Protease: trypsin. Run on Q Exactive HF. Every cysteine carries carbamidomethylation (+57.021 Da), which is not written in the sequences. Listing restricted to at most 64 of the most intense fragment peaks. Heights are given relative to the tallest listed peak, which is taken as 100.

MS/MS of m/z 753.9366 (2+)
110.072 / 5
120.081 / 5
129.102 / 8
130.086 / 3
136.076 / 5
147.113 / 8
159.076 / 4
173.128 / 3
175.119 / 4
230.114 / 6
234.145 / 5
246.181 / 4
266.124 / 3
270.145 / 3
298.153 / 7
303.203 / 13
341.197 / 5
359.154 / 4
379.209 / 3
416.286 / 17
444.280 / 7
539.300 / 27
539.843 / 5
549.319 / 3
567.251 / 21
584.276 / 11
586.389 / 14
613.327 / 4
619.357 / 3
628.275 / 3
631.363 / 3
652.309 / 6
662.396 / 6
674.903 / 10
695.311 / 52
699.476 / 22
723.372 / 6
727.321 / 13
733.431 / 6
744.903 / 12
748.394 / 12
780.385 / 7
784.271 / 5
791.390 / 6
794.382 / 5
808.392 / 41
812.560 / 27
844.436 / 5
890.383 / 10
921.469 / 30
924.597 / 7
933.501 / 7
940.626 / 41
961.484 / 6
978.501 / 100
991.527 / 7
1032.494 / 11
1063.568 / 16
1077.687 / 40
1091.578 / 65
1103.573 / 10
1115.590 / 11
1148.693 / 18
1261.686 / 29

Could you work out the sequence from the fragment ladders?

Precursor: m/z 753.9366; charge: 2+; neutral mass: 1505.859 Da.

y series, read from the C-terminus, beginning at water plus a proton (19.018):
y1 147.113: +128.095 = K
y2 246.181: +99.068 = V
y3 303.203: +57.022 = G
y4 416.286: +113.083 = L/I
y6 586.389: +170.103 = maybe A + V, or G + L/I; order not shown
y7 699.476: +113.087 = L/I
y8 812.560: +113.084 = L/I
y9 940.626: +128.066 = Q
y10 1077.687: +137.061 = H
End of the y ladder to MH+: 429.18 = residues left unassigned

b series (read from the N-terminus; start 1.007, a proton):
b2 159.076: +158.069 = maybe A + S, or G + T; order not shown
b3 230.114: +71.038 = A
b4 359.154: +129.040 = E
b6 567.251: +208.097 = maybe A + H; order not shown
b7 695.311: +128.060 = Q
b8 808.392: +113.081 = L/I
b9 921.469: +113.077 = L/I
b10 978.501: +57.032 = G
b11 1091.578: +113.077 = L/I
b13 1261.686: +170.108 = maybe A + V, or G + L/I; order not shown
Taking water and the last b ion from MH+ leaves 227.17 = maybe K + V; order not shown

Between the cleavages of b 359.154 and y 1077.687, by the precursor mass: 71.03 = A

Sequence with mass gaps: <158.069>AEAHQLLGLLGVK. Mass does not tell L from I, so L stands for either.

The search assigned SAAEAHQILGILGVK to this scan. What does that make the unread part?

SA accounts for the 158.069 gap (calc. 158.069).
The whole peptide comes to 1505.857 Da, against 1505.859 measured.

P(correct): 99%
Assignments:
  147.113 y1
  246.181 y2
  303.203 y3
  416.286 y4
  586.389 y6
  699.476 y7
  812.560 y8
  940.626 y9
  1077.687 y10
  674.903 y13^2+
  159.076 b2
  230.114 b3
  359.154 b4
  567.251 b6
  695.311 b7
  808.392 b8
  921.469 b9
  978.501 b10
  1091.578 b11
  1261.686 b13
  129.102 y1-18
  130.086 y1-17
  961.484 b10-17
  266.124 int HQ
  379.209 int HQI
  110.072 imm. H